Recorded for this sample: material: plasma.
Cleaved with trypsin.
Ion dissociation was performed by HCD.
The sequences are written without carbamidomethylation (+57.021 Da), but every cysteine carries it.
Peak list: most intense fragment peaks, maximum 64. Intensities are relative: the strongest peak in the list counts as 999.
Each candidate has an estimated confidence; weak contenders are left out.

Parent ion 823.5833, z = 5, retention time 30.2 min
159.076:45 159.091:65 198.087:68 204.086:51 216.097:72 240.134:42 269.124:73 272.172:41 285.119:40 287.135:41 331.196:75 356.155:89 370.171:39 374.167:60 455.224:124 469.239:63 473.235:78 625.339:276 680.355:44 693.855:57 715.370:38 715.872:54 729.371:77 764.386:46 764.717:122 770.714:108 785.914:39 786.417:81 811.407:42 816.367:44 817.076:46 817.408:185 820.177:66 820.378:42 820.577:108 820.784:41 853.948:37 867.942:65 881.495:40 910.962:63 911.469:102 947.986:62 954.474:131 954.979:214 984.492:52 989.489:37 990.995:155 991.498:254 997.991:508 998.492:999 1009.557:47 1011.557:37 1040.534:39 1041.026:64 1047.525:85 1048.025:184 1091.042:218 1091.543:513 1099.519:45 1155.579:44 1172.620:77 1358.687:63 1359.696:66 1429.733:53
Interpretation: VNYKDRSPCYGYQWVSEEHEEAHHTAYLVFSPSK [low]
Marked peaks: 159.09 W immonium, 331.20 y3, 625.34 y11(2+), 693.86 y12(2+), 729.37 y13(2+), 816.37 b13(2+), 820.18 prec-NH3(5+), 820.38 prec-NH3(5+)+i, 820.58 prec-NH3(5+)+2i, 820.78 prec-NH3(5+)+3i, 1011.56 y9, 1099.52 y19(2+)
Looks chimeric with: ASQSVSSSYLTWYQQKPGQAPR (3+, m/z 823.74): 159.08 b2, 272.17 y2, 287.14 b3, 374.17 b4, 473.24 b5, 881.50 y8, 1009.56 y9, 1172.62 y10